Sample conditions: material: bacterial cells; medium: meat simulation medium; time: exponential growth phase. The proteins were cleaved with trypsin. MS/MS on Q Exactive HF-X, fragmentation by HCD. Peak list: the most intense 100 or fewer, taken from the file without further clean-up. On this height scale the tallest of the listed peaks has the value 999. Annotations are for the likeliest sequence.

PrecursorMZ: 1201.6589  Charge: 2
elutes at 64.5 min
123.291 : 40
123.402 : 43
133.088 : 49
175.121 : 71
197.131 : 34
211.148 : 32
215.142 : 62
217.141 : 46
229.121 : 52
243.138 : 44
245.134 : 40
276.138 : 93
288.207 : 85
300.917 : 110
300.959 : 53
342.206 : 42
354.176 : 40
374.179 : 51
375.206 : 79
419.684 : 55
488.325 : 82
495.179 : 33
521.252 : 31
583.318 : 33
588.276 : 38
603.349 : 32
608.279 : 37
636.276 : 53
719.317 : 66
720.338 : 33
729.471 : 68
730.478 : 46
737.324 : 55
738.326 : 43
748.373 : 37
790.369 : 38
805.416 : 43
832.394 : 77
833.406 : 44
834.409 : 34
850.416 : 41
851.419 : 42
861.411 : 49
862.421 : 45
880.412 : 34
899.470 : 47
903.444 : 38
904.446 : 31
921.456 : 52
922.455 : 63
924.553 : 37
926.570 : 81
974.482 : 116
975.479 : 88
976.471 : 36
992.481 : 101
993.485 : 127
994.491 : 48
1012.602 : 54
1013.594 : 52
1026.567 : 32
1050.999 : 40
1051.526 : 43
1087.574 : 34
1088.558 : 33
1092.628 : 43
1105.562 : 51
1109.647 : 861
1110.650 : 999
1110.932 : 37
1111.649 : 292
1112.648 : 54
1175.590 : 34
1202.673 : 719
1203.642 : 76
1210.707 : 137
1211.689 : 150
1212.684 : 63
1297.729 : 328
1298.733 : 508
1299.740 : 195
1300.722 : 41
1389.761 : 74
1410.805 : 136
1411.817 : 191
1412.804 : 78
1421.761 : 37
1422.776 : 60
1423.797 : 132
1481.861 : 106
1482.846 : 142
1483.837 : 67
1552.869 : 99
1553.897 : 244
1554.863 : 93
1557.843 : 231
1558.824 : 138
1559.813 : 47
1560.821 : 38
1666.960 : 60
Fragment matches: 175.121 -> y1; 288.207 -> y2; 488.325 -> y4; 729.471 -> y7; 1012.602 -> y10; 1109.647 -> y11; 1210.707 -> y12; 1297.729 -> y13; 1410.805 -> y14; 1481.861 -> y15; 1552.869 -> y16; 245.134 -> b2; 374.179 -> b3; 521.252 -> b4; 636.276 -> b5; 737.324 -> b6; 850.416 -> b7; 921.456 -> b8; 992.481 -> b9; 1105.562 -> b10; 1092.628 -> y11-NH3; 719.317 -> b6-H2O; 832.394 -> b7-H2O; 903.444 -> b8-H2O; 974.482 -> b9-H2O; 1087.574 -> b10-H2O; 217.141 -> a2; 608.279 -> a5; 730.478 -> y7 iso1; 738.326 -> b6 iso1; 851.419 -> b7 iso1; 904.446 -> b8-H2O iso1; 975.479 -> b9-H2O iso1; 993.485 -> b9 iso1; 994.491 -> b9 iso2; 1110.650 -> y11 iso1; 1111.649 -> y11 iso2; 1112.648 -> y11 iso3; 1298.733 -> y13 iso1; 1299.740 -> y13 iso2; 1411.817 -> y14 iso1
Potential peptides:
- MLEFDTIAAISTPPGEGAISIIR: 99%
Modified residues: none; Theoretical neutral mass: 2401.2563 Da; Error: +19.5 ppm; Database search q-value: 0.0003; Source protein: tRNA modification GTPase MnmE (mnmE, A0A1D2M074); Location: 1-23; Measured neutral mass: 2401.303 Da